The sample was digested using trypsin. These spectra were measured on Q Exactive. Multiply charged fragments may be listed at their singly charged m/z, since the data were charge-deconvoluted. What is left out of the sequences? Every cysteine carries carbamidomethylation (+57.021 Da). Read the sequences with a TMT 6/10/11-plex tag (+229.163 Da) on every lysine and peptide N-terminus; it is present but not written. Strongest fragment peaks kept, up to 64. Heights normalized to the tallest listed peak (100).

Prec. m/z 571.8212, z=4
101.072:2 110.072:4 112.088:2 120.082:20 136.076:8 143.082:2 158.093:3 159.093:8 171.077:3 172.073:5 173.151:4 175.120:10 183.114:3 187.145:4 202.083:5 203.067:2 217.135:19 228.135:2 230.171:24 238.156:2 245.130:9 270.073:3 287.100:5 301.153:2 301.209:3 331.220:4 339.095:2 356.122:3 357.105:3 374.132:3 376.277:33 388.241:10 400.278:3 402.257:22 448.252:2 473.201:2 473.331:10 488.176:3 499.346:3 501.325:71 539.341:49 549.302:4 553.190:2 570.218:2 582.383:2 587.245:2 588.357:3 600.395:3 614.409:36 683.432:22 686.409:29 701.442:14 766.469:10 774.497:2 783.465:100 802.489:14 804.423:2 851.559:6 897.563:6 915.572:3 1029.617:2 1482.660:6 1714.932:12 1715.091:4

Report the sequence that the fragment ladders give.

Precursor neutral mass is 2283.256 Da (m/z 571.8212, charge state 4+).

The y series is read from the C-terminus and starts from water plus a proton (19.018):
y1 376.277: +357.259 = K(+229.16)
y2 539.341: +163.064 = Y
y3 686.409: +147.068 = F
y4 783.465: +97.056 = P
Subtract the last y ion from the whole peptide (MH+): 1500.80 = an unresolved gap

b series read N-terminus first; origin at a proton (1.007):
b1 331.220: +330.213 = T with the terminal +229.16
b2 402.257: +71.037 = A
b3 501.325: +99.068 = V
b4 614.409: +113.084 = L/I
b5 701.442: +87.033 = S
b6 802.489: +101.047 = T
b7 915.572: +113.083 = L/I
b8 1029.617: +114.045 = N

From b 1029.617, y 783.465 and the neutral mass: 472.19 = an unresolved gap

Putting the steps together: TAVLSTLN[472.19 Da]PFYK. This is not a full sequence. Leu and Ile weigh the same, so both are written L.

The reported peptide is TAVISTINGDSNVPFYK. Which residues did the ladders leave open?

472.19 Da is GDSNV, whose residues add up to 472.192.
Calculated mass 2283.252 Da; observed 2283.256 Da.

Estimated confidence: 99%
Marked peaks: [(376.277, "y1"), (539.341, "y2"), (686.409, "y3"), (783.465, "y4"), (331.220, "b1"), (402.257, "b2"), (501.325, "b3"), (614.409, "b4"), (701.442, "b5"), (802.489, "b6"), (915.572, "b7"), (1029.617, "b8"), (683.432, "b5-H2O"), (897.563, "b7-H2O"), (473.331, "a3"), (774.497, "a6"), (172.073, "internal NG"), (202.083, "internal SN"), (203.067, "internal DS"), (217.135, "internal PF-CO"), (228.135, "internal IN"), (245.130, "internal PF"), (287.100, "internal NGD"), (301.153, "internal SNV"), (374.132, "internal NGDS"), (120.082, "Imm-F"), (136.076, "Imm-Y"), (230.171, "intact tag")]